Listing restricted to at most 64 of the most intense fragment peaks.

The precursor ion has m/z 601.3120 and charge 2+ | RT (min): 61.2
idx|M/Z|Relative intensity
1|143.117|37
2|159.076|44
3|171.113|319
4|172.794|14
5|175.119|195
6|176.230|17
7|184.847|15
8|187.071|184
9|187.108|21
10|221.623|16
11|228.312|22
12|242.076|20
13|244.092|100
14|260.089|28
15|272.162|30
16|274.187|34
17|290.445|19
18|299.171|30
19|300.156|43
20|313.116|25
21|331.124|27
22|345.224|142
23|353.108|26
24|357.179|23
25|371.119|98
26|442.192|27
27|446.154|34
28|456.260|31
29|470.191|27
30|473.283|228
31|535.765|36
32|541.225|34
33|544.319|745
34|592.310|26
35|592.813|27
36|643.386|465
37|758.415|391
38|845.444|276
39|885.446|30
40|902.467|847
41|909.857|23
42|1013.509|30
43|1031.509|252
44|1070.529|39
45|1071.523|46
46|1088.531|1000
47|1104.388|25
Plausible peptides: {"IGEGSDVAQAVR": 0.99}
PTMs: none; Precursor mass error: -0.3 ppm; Bond coverage: 11 of 11; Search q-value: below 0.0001; From protein: 3-oxoacyl-[acyl-carrier-protein] reductase (B9G79_09045, A0A1Z3N8A1); Position in protein: 214-225; Taxon: Bdellovibrio bacteriovorus; Precursor neutral mass: 1200.609 Da
Matched peaks: y1+ = 175.119, y2+ = 274.187, y3+ = 345.224, y4+ = 473.283, y5+ = 544.319, y6+ = 643.386, y7+ = 758.415, y8+ = 845.444, y9+ = 902.467, y10+ = 1031.509, y11+ = 1088.531, b2+ = 171.113, b3+ = 300.156, b4+ = 357.179, y4-NH3+ = 456.260, y9-NH3+ = 885.446, y11-H2O+ = 1070.529, y11-H2O++ = 535.765, b6-H2O+ = 541.225, a2+ = 143.117, a3+ = 272.162, precursor-H2O++ = 592.310, int GE-CO = 159.076, int GE = 187.071, int GSD-H2O = 242.076, int GEG = 244.092, int GSD = 260.089, int VAQ = 299.171, int GEGS = 331.124, precursor-H2O++ M+1 = 592.813, y11-H2O+ M+1 = 1071.523

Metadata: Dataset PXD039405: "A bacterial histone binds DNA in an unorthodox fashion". Sample conditions: organism: Bdellovibrio bacteriovorus; material: cells; extract: whole cell extract; method: Q Exactive, HCD, 120 min gradient. Cleavage enzyme: trypsin. Fragmented by HCD.